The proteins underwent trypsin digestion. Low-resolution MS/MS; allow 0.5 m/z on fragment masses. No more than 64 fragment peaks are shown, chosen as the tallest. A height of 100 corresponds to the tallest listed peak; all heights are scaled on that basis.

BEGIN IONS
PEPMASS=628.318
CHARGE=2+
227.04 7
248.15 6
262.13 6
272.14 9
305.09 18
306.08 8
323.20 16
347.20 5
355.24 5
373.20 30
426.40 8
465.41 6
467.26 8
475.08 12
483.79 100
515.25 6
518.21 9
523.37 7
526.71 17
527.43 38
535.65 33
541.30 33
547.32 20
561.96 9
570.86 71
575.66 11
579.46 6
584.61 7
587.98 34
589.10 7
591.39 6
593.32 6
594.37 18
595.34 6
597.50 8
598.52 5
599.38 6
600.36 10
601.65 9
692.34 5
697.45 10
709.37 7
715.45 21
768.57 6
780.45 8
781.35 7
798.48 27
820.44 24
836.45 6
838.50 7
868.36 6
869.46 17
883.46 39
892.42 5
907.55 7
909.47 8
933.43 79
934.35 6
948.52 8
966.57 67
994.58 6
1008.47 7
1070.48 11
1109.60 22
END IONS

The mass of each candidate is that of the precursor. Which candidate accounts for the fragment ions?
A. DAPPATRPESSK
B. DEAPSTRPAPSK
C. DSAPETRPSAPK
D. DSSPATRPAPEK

D fits best.

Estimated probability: 0.99
Marked peaks: 262.13 a3, 272.14 b3-H2O, 355.24 y3-H2O, 373.20 y3, 426.40 y8-H2O²⁺ or y4-H2O, 483.79 y9²⁺, 523.37 y5-H2O, 527.43 y10²⁺, 541.30 y5, 561.96 y11-H2O²⁺, 570.86 y11²⁺, 697.45 y6, 715.45 b7, 780.45 y7-H2O, 798.48 y7, 869.46 y8, 883.46 b9, 948.52 y9-H2O, 966.57 y9, 1109.60 b11